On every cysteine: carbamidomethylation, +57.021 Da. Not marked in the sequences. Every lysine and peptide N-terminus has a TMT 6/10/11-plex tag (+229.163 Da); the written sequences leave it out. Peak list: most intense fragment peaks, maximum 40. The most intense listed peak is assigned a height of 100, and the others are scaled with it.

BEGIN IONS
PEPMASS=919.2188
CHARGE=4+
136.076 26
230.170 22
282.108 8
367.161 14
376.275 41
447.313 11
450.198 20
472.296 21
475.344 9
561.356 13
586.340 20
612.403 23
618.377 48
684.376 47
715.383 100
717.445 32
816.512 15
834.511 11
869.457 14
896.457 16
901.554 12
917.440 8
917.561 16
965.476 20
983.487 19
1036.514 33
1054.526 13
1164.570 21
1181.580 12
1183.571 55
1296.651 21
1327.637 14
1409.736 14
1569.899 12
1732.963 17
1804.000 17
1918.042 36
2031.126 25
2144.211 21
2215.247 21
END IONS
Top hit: EIPDPDSAELLCCTFQPVNNNLTVVGNAK (prob. 99%)
Monoisotopic mass: 3672.8533 Da; Error: -2.0 ppm; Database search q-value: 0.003; Source protein: WD repeat-containing protein 13 (WDR13, Q9H1Z4); Residues: 254-282; Order not shown by the fragments: E1-I2, P3-D4, P5-D6, C12-L22
Annotated peaks: 230.170 tag ion; 376.275 y1; 447.313 y2; 472.296 b2; 561.356 y3; 618.377 y4; 684.376 b4; 717.445 y5; 816.512 y6; 896.457 b6; 917.561 y7; 965.476 b7-H2O; 983.487 b7; 1036.514 b8-H2O; 1054.526 b8; 1183.571 b9; 1296.651 b10; 1409.736 b11

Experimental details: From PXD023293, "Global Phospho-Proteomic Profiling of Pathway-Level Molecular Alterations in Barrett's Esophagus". Origin (species): Homo sapiens. Sample details: material: esophageal biopsy; multiplexed: Barrett's esophagus, paired adjacent normal and non-Barrett's control biopsies. The proteins were cleaved with trypsin. Recorded on Q Exactive HF-X. These are deconvoluted peaks, so an ion of higher charge, the precursor included, can appear at its 1+ m/z.